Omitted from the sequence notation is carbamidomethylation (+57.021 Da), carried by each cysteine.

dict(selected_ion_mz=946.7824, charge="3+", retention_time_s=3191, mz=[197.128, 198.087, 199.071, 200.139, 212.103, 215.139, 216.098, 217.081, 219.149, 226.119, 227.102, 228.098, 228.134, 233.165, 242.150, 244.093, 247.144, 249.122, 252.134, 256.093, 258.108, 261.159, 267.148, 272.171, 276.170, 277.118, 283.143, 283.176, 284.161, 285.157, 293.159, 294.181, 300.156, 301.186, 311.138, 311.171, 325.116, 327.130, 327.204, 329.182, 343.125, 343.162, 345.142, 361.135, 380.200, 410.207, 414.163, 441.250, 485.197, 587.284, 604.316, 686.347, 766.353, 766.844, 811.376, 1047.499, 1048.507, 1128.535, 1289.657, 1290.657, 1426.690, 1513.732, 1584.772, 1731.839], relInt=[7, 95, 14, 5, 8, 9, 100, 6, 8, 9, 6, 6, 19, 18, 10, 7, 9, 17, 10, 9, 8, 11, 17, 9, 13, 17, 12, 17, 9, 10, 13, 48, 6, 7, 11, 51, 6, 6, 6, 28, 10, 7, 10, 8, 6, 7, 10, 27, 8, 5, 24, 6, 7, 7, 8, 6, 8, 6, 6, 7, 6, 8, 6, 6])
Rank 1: NTIFESGTDAAFASHK(glut)TNEVYFFK
Probability correct: 40%
Close rivals: something else 60%
Annotation: 197.13 = internal TI-H2O | 198.09 = b2-H2O+ | 199.07 = b2-NH3+ | 215.14 = internal TI | 216.10 = b2+ | 217.08 = internal ES | 233.17 = internal IF-CO | 244.09 = internal NE | 249.12 = internal FE-CO | 258.11 = internal DAA | 261.16 = internal IF | 276.17 = y2-H2O+ | 277.12 = internal FE | 283.14 = internal YF-CO | 294.18 = y2+ | 301.19 = a3+ | 311.14 = internal YF | 311.17 = b3-H2O+ | 327.13 = internal TNE-H2O | 329.18 = b3+ | 343.16 = internal NEV | 345.14 = internal TNE | 361.14 = internal SGTD | 410.21 = internal VYF | 441.25 = y3+ | 587.28 = b5-H2O+ | 604.32 = y4+ | 766.84 = b15-NH3++ | 1426.69 = y10+ | 1513.73 = y11+ | 1584.77 = y12+ | 1731.84 = y13+

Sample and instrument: Proteins were subjected to digestion with trypsin. Ions fragmented via HCD.